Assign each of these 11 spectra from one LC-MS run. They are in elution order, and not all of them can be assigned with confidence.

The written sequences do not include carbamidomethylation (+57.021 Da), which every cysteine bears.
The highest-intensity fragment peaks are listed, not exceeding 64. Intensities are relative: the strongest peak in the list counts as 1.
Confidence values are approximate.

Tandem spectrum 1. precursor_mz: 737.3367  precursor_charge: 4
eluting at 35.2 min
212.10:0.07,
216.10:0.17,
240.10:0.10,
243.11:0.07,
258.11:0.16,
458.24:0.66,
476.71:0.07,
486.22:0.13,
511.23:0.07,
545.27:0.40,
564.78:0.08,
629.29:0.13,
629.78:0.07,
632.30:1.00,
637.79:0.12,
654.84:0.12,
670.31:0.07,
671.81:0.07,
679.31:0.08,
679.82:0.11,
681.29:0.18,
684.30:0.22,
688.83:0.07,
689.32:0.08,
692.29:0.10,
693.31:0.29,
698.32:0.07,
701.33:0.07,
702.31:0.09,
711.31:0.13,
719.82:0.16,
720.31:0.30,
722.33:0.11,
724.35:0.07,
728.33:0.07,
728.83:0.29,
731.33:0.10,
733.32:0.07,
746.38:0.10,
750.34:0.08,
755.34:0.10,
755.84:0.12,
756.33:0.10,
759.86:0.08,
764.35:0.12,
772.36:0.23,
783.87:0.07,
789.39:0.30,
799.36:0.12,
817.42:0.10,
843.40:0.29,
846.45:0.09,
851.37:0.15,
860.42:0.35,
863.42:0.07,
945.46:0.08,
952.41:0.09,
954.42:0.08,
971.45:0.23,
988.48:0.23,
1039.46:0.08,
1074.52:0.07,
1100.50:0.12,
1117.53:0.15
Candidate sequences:
  Q(+0.98)SGTRHAETSSGGQAASSQEQARSSPGER via the M+1 peak (prob. 45%)
  QSGTRHAETSSGGQ(+0.98)AASSQEQARSSPGER via the M+1 peak (prob. 30%)
  QSGTRHAETSSGGQAASSQEQ(+0.98)ARSSPGER via the M+1 peak (prob. 15%)
Organism: Homo sapiens
Assignments under the best match: y4+ 458.24, y5+ 545.27, y6+ 632.30, b13++ 629.29, b14++ 693.31, b15++ 728.83, b15+++ 486.22, b16++ 764.35, b18++ 851.37, y13-NH3++ 701.33, y15-NH3++ 772.36, b7-NH3+ 722.33, b9-NH3+ 952.41, b9-NH3++ 476.71, b10-NH3+ 1039.46, b14-H2O++ 684.30, b15-H2O++ 719.82, b15-NH3++ 720.31, b16-H2O++ 755.34, b16-NH3++ 755.84, b17-NH3++ 799.36, internal SQ 216.10, internal QE-H2O 240.10, internal GGQ 243.11, internal QE 258.11

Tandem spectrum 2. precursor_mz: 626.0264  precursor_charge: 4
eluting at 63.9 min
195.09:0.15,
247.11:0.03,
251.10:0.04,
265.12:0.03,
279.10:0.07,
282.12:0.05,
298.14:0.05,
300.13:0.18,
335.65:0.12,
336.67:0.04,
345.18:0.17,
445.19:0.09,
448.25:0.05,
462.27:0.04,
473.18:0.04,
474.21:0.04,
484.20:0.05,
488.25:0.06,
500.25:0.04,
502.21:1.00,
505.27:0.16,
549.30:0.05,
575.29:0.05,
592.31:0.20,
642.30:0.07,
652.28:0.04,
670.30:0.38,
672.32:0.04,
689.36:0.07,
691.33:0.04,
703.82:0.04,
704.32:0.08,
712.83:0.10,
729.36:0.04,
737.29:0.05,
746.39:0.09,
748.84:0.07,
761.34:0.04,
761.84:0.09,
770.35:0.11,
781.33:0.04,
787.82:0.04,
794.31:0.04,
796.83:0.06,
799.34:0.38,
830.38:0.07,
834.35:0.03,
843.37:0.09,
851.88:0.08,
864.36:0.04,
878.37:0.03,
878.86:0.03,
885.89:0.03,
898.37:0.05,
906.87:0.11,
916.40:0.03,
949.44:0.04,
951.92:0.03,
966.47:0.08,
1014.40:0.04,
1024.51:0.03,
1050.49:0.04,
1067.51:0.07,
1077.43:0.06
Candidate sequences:
  HGSYGPAEYDYGHTGYGPSGGSR(+0.98)K (prob. 85%)
PTMs: citrullination on R23 | Backbone bonds with an ion: 17 of 23 | Organism: Homo sapiens
Assignments: y4+ 448.25, y5+ 505.27, y6+ 592.31, y7+ 689.36, y7++ 345.18, y8+ 746.39, y10+ 966.47, y11+ 1067.51, y14++ 712.83, y15++ 770.35, y16++ 851.88, y17++ 916.40, y18++ 951.92, b2+ 195.09, b3+ 282.12, b4+ 445.19, b5+ 502.21, b6++ 300.13, b7+ 670.30, b7++ 335.65, b8+ 799.34, b10+ 1077.43, b15++ 796.83, b17++ 906.87, y5-NH3+ 488.25, y6-NH3+ 575.29, y7-NH3++ 336.67, y8-NH3+ 729.36, y10-NH3+ 949.44, y11-NH3+ 1050.49, y14-H2O++ 703.82, y14-NH3++ 704.32, y15-H2O++ 761.34, y15-NH3++ 761.84, y16-NH3++ 843.37, b5-H2O+ 484.20, b7-H2O+ 652.28, b8-H2O+ 781.33, b15-H2O++ 787.82, a5+ 474.21, a7+ 642.30, internal SY 251.10, internal YD 279.10, internal PAE 298.14, internal DYGH 473.18

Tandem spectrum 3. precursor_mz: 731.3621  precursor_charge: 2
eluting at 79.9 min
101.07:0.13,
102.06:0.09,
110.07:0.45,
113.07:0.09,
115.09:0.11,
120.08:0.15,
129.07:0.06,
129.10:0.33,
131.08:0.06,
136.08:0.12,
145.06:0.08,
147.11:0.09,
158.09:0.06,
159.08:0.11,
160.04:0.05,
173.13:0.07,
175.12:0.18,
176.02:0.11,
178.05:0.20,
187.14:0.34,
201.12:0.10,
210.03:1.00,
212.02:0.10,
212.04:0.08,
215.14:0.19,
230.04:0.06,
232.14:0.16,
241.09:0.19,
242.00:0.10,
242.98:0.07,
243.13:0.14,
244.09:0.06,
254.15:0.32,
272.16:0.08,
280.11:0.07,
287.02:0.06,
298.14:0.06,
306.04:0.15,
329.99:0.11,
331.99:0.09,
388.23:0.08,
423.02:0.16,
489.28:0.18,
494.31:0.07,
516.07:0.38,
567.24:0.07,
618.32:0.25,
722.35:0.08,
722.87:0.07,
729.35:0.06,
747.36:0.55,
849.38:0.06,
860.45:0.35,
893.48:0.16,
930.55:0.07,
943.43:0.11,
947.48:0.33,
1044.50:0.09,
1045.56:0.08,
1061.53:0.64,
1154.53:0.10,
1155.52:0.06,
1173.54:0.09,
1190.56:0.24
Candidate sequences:
  ASLENSLEETK(+27.99)GR (prob. 90%)
PTMs: formylation on K11 | Backbone bonds with an ion: 11 of 12
Assignments: y1+ 175.12, y2+ 232.14, y3+ 388.23, y4+ 489.28, y5+ 618.32, y6+ 747.36, y7+ 860.45, y8+ 947.48, y9+ 1061.53, y10+ 1190.56, b2+ 159.08, b3+ 272.16, y1-NH3+ 158.09, y6-H2O+ 729.35, y9-NH3+ 1044.50, y10-NH3+ 1173.54, b3-H2O+ 254.15, a2+ 131.08, parent-H2O++ 722.35, Imm-E 102.06

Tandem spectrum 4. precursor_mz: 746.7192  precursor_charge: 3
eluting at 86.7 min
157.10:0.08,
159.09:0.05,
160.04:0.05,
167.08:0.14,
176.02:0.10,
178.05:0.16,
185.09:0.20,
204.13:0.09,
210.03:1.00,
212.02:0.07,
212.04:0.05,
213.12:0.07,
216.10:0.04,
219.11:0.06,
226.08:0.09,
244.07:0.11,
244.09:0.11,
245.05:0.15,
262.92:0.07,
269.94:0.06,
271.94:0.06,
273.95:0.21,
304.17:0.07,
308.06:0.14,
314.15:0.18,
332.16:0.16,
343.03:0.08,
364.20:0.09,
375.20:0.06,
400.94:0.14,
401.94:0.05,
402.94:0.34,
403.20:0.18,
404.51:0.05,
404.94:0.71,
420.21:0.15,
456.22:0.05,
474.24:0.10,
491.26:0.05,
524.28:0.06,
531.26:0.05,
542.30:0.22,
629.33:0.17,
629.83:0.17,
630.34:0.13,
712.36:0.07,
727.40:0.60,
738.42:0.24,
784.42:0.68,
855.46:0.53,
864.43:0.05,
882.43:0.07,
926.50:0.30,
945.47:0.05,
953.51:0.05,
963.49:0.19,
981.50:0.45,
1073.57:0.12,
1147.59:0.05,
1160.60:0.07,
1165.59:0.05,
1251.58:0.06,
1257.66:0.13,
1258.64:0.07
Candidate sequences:
  ENPVKGSP(+15.99)GVPSFAAGPPISEGK (prob. 70%)
Assignments: y2+ 204.13, y4+ 420.21, y6+ 630.34, y7+ 727.40, y7++ 364.20, y8+ 784.42, y9+ 855.46, y10+ 926.50, y11+ 1073.57, y12+ 1160.60, y13+ 1257.66, y13++ 629.33, b2+ 244.09, b7+ 712.36, b9+ 882.43, b10+ 981.50, b10++ 491.26, b12+ 1165.59, b2-H2O+ 226.08, b6-H2O++ 304.17, b9-H2O+ 864.43, b10-H2O+ 963.49, b12-H2O+ 1147.59, a2+ 216.10, a10+ 953.51, internal GV 157.10, internal PS-H2O 167.08, internal PS 185.09, internal FA 219.11, internal PSF-H2O 314.15, internal PSF 332.16, internal PSFA 403.20, internal PSFAA 474.24, internal PSFAAG 531.26, y13++ M+1 629.83

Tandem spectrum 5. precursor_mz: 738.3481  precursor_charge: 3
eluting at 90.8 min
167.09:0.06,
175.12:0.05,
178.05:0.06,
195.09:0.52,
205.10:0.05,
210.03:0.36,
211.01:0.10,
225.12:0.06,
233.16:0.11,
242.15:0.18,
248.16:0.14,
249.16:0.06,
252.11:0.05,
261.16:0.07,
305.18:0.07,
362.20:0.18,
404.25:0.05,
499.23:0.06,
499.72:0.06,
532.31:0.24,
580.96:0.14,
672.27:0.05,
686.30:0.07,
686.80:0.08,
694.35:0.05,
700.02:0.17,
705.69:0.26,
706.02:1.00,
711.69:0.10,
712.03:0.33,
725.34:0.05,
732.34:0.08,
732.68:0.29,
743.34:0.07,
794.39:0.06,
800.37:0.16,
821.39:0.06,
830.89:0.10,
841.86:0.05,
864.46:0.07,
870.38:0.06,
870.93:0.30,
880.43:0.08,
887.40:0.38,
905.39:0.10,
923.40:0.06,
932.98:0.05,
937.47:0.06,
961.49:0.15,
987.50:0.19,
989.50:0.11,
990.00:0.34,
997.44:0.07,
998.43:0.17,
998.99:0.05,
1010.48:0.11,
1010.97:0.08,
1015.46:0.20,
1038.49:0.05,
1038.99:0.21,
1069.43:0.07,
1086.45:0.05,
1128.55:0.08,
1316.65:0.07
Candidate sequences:
  HGGGGGGFGGGGFGSRS(+79.97)LVGLGGTK (prob. 40%)
  HGGGGGGFGGGGFGS(+79.97)RSLVGLGGTK (prob. 40%)
The fragments leave the site open.
Assignments under the best match: y2+ 248.16, y3+ 305.18, y4+ 362.20, y6+ 532.31, y24++ 1038.49, b2+ 195.09, b3+ 252.11, y24-H3PO4++ 989.50, b17-H3PO4++ 686.30, a2+ 167.09, parent-H3PO4+++ 705.69, parent-H2O+++ 732.34, parent-NH3+++ 732.68, b17-H3PO4++ M+1 686.80

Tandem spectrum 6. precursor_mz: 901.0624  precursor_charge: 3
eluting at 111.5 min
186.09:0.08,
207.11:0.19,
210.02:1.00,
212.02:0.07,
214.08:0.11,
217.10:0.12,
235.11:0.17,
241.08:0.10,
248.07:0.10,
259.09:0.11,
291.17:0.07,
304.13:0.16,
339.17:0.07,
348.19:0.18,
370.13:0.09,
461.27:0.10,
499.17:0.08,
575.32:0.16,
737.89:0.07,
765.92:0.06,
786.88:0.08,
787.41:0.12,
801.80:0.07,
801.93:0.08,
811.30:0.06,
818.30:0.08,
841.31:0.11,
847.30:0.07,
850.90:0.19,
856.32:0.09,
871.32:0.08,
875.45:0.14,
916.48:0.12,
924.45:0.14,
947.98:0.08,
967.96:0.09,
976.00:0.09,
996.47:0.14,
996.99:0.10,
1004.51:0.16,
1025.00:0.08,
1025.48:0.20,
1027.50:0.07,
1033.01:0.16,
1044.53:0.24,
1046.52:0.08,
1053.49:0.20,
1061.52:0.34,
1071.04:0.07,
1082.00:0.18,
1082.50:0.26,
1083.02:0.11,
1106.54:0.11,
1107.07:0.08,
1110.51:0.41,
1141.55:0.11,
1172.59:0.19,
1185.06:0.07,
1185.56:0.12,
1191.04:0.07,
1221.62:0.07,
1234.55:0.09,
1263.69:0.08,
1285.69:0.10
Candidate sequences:
  FSSCGGGGGSFGAGGGFGSRS(+79.97)LVNLGGSK (prob. 45%)
  FSSCGGGGGSFGAGGGFGS(+79.97)RSLVNLGGSK (prob. 45%)
The fragments leave the site open.
Organism: Homo sapiens
Assignments under the best match: y3+ 291.17, y4+ 348.19, y5+ 461.27, y6+ 575.32, y16++ 786.88, y18++ 850.90, y19++ 924.45, y20++ 967.96, y21++ 996.47, y22++ 1025.00, y23++ 1053.49, y24++ 1082.00, y25++ 1110.51, b2+ 235.11, y16-H3PO4++ 737.89, y18-H3PO4++ 801.93, y19-H3PO4++ 875.45, y22-H3PO4++ 976.00, y23-H3PO4++ 1004.51, y24-H3PO4++ 1033.01, y25-H3PO4++ 1061.52, y26-H3PO4++ 1141.55, y27-H3PO4++ 1185.06, b2-H2O+ 217.10, b3-H2O+ 304.13, b27-H3PO4++ 1185.56, a2+ 207.11, internal GAG 186.09, internal SC 248.07, y24++ M+1 1082.50

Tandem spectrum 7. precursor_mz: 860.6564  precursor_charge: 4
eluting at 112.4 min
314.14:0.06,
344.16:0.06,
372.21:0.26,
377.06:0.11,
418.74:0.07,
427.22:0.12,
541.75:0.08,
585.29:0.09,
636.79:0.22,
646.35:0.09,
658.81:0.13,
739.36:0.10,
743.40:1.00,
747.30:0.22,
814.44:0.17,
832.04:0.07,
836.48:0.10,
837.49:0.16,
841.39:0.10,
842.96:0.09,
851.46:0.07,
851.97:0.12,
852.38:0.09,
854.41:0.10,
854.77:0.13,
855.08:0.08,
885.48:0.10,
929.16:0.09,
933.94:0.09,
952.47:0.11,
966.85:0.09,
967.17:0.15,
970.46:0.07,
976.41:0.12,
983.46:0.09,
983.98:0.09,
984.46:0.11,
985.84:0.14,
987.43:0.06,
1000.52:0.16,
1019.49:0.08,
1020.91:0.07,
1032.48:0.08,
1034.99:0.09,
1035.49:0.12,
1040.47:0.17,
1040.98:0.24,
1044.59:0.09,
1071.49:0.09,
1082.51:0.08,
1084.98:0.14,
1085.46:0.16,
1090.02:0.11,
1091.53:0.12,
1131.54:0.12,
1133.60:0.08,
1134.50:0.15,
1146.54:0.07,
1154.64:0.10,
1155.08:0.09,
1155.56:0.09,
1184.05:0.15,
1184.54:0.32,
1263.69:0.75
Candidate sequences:
  KNHEEEMLALRGQTGGDVN(+0.98)VEMDAAPGVDLSR (prob. 55%)
  KNHEEEMLALR(+0.98)GQTGGDVNVEMDAAPGVDLSR (prob. 10%)
  KNHEEEMLALRGQTGGDVNVEMDAAPGVDLSR via the M+1 peak (prob. 5%)
Assignments under the best match: y6+ 646.35, y7+ 743.40, y7++ 372.21, y8+ 814.44, y9+ 885.48, y10+ 1000.52, y11+ 1131.54, b9+ 1082.51, b9++ 541.75, b17++ 933.94, b18++ 983.46, b19++ 1040.98, b23+++ 852.38, b19-NH3++ 1032.48, b21-NH3++ 1146.54, internal GQTG 344.16

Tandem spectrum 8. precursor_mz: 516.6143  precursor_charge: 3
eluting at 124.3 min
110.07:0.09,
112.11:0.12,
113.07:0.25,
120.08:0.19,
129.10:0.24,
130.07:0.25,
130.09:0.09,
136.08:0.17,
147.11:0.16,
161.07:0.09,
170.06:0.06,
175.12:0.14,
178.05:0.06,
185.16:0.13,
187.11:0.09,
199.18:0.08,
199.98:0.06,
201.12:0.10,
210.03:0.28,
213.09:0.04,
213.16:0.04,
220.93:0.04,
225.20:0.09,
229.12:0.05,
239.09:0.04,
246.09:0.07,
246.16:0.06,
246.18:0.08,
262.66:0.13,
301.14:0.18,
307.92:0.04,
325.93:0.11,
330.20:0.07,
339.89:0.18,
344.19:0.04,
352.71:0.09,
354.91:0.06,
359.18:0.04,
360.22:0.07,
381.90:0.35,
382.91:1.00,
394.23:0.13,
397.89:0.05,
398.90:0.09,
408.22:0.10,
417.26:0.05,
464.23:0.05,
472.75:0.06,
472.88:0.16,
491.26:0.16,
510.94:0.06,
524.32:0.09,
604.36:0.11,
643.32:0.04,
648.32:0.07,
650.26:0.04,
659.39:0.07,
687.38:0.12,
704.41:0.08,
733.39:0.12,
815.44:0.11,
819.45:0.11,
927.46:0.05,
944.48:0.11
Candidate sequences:
  (+26.02)-LLRDYQELMNVK (prob. 85%)
PTMs: an acetaldehyde adduct on the N-terminus | Backbone bonds with an ion: 9 of 11
Assignments: y1+ 147.11, y2+ 246.18, y3+ 360.22, y4+ 491.26, y6+ 733.39, y10++ 648.32, b4+ 524.32, b4++ 262.66, b5+ 687.38, b5++ 344.19, b6+ 815.44, b6++ 408.22, b7+ 944.48, b7++ 472.75, y1-H2O+ 129.10, y1-NH3+ 130.09, b7-NH3+ 927.46, b7-NH3++ 464.23, b10-NH3++ 643.32, a1+ 112.11, a2+ 225.20, a5+ 659.39, parent-NH3+++ 510.94, internal LMN 359.18, Imm-Y 136.08

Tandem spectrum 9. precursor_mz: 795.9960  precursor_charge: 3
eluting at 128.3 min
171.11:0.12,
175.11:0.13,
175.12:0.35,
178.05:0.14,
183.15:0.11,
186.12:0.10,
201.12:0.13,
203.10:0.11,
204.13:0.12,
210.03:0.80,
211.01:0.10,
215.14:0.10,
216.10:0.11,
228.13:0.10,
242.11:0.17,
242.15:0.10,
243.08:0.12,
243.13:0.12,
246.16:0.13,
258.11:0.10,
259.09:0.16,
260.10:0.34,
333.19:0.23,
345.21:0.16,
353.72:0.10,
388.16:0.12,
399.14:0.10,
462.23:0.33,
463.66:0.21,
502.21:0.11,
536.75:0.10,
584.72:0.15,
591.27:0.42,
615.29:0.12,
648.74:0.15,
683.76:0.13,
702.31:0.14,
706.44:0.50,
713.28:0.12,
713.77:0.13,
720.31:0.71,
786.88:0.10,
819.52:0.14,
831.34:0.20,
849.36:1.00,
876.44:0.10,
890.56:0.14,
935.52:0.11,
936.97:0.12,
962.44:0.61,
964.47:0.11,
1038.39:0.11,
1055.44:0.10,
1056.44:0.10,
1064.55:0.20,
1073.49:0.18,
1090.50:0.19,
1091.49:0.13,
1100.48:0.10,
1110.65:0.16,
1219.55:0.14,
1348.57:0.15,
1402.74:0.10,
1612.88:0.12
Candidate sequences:
  MQQNIQELEEQLEEEESAR plus an iron(III) ion in place of three protons (+52.911 Da), site not determined (prob. 90%)
Organism: Homo sapiens
Assignments: y1+ 175.12, y2+ 246.16, y3+ 333.19, y4+ 462.23, y5+ 591.27, y6+ 720.31, y7+ 849.36, y8+ 962.44, y9+ 1090.50, y10+ 1219.55, y11+ 1348.57, b2+ 260.10, b3+ 388.16, b4+ 502.21, b5+ 615.29, b8+ 1038.39, y6-H2O+ 702.31, y7-H2O+ 831.34, y9-H2O++ 536.75, y17-NH3++ 1055.44, b2-NH3+ 243.08, internal LE-CO 215.14, internal NI 228.13, internal IQ 242.15, internal LE 243.13, internal EQ 258.11, internal EE 259.09

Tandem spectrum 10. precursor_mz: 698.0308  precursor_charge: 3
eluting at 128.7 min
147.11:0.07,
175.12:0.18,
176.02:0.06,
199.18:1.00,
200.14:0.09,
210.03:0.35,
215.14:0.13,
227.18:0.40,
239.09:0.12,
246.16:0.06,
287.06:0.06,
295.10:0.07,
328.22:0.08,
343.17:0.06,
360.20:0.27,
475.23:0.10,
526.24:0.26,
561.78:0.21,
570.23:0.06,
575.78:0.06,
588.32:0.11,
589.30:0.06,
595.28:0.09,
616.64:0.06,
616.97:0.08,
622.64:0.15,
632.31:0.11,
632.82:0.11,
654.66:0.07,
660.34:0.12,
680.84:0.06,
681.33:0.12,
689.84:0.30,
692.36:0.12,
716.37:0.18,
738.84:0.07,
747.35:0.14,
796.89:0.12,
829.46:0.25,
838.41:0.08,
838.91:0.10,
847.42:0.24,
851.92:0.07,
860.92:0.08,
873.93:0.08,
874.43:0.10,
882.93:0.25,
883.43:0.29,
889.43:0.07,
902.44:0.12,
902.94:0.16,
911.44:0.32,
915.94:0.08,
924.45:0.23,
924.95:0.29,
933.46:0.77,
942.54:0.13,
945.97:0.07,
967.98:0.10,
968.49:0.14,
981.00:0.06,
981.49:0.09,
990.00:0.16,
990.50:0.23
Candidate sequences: not identified

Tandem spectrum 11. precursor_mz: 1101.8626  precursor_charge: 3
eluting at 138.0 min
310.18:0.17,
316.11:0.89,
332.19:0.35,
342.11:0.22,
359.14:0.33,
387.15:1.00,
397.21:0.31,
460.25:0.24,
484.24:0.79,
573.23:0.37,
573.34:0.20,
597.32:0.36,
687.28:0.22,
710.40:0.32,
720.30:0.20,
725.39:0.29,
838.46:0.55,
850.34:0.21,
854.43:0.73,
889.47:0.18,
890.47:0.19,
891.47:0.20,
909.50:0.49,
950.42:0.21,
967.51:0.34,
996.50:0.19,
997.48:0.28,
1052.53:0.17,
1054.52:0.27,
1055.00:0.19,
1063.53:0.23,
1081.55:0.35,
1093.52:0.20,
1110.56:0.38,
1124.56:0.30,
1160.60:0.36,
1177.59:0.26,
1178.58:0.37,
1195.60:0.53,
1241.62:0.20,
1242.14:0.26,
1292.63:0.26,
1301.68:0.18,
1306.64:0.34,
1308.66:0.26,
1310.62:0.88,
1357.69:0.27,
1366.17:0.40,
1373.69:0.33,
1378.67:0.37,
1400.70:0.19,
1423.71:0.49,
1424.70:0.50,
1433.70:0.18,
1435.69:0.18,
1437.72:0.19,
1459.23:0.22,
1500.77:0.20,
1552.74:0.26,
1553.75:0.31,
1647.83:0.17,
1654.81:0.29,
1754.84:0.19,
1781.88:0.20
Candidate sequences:
  DAEAWFN(+0.98)EKSKELTTEIDNNIEQISSYK (prob. 65%)
Assignments: y2+ 310.18, y3+ 397.21, y4+ 484.24, y5+ 597.32, y6+ 725.39, y7+ 854.43, y8+ 967.51, y9+ 1081.55, y10+ 1195.60, y11+ 1310.62, y12+ 1423.71, y13+ 1552.74, y15+ 1754.84, y22++ 1292.63, y23++ 1366.17, y24++ 1459.23, b3+ 316.11, b4+ 387.15, b5+ 573.23, b6+ 720.30, b17++ 997.48, b18++ 1055.00, y9-H2O+ 1063.53, y10-H2O+ 1177.59, y10-NH3+ 1178.58, y18-NH3++ 1054.52, y13+ M+1 1553.75

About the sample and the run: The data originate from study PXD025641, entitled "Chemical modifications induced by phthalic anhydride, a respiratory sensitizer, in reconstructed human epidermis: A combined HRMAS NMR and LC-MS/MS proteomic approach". This sample is of Homo sapiens origin. Sample conditions: material: reconstructed human epidermis. Proteins were cut into peptides with trypsin. Recorded on Q Exactive HF.